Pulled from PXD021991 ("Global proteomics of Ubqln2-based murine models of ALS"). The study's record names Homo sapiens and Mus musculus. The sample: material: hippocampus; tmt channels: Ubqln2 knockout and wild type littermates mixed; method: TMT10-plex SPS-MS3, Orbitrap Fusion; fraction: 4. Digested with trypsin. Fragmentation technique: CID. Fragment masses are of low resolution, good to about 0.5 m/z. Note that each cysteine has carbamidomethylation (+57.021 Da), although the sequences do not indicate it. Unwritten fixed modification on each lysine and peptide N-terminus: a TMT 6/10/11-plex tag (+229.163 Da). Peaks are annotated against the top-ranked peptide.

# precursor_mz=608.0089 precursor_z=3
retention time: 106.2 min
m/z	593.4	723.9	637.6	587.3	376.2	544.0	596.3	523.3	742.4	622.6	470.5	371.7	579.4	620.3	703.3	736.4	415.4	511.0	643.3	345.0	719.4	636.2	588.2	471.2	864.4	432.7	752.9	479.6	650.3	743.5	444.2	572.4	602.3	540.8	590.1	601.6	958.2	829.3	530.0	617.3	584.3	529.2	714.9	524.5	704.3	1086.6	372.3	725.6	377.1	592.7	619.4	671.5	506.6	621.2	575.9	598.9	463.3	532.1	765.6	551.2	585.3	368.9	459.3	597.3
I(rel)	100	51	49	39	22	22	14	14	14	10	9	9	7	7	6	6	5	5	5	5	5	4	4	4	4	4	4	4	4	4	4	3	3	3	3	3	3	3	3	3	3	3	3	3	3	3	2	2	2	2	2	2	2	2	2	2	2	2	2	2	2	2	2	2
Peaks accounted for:
| m/z | ion |
|---|---|
| 376.2 | y1+ +K |
| 523.3 | y2+ +F |
| 736.4 | y4+ +VN |
| 864.4 | y5+ +Q |
| 540.8 | y7++ +SE |
| 643.3 | b4+ |
| 742.4 | b5+ +V |
| 371.7 | b5++ |
| 829.3 | b6+ +S |
| 1086.6 | b8+ +EQ |
| 544.0 | b8++ |
| 593.4 | b9++ +V |
| 650.3 | b10++ +N |
| 723.9 | b11++ +F |
| 620.3 | y3-NH3+ |
| 377.1 | y1+ isotope |
| 524.5 | y2+ isotope |
| 621.2 | y3-NH3+ isotope |
| 743.5 | b5+ isotope |
Putative IDs:
1. DANIVSEQVNFK (confidence 99%)
Mods: only the fixed ones; Monoisotopic mass: 1821.0038 Da; Precursor error: +0.6 ppm; Matched intensity: 53%; Bonds covered: 8 of 11; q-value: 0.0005; Protein: Calmodulin-regulated spectrin-associated protein 1 (Camsap1, A2AHC3); Neutral mass: 1821.005 Da; Order not shown by the fragments: D1-I4